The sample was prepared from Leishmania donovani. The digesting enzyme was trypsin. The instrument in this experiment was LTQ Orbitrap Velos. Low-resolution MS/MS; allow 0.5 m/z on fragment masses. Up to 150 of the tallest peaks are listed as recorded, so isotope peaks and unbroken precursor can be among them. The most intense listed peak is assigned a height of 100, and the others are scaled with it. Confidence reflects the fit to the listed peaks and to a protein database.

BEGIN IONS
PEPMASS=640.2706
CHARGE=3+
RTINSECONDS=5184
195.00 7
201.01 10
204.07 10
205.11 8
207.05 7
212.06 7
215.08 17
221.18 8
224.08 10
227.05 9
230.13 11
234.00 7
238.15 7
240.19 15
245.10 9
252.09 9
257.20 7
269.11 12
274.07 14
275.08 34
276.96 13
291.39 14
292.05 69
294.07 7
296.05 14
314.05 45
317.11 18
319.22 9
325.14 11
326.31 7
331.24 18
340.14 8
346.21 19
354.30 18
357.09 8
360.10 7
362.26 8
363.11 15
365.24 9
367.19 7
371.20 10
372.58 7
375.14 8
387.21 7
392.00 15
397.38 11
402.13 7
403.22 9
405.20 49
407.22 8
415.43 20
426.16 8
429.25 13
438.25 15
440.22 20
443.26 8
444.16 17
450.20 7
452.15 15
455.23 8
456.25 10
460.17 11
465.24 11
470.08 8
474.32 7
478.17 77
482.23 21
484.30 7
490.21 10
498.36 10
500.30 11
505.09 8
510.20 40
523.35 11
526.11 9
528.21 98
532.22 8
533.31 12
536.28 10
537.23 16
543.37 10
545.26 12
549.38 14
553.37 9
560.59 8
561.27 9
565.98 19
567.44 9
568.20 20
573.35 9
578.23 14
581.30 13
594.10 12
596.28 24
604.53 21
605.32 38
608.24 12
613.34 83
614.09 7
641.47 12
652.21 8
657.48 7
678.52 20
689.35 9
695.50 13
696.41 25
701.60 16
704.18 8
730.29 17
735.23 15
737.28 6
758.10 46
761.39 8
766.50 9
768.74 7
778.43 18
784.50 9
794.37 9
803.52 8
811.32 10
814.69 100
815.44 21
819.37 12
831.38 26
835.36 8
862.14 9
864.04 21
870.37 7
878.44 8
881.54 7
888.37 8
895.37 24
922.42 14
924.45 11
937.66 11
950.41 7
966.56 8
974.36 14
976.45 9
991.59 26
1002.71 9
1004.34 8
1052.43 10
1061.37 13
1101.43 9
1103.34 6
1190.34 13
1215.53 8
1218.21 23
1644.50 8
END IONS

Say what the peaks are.
y2 +KK = 275.08, y3 +Y = 438.25, y4 +E = 567.44, y5 +E = 696.41, y6 +D = 811.32, y9 +DC(cam)E = 1215.53, y9^2 = 608.24, y11^2 +AD = 701.60, y12^2 +L = 758.10, y13^2 +I = 814.69, b2 +MC(cam) = 292.05, b3 +I = 405.20, b6 +LAD = 704.18, b7 +D = 819.37, b13 = 1644.50, y2-H2O = 257.20, y6-NH3 = 794.37, b2-H2O = 274.07, b3-H2O = 387.21, b8^2 or a4 = 490.21

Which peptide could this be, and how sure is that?
MC(cam)ILADDC(cam)EDEEYKK 0.99

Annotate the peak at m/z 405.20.
m/z 405.20 is due to b3, that is, the first 3 residues (MCI), charge 1+.

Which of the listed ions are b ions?
b2, b3, b6, b7 and b13.

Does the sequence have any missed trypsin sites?
1 altogether: after K14.

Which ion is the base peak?
The ion y13^2 accounts for m/z 814.69: the last 13 residues (ILADDCEDEEYKK), charge 2+.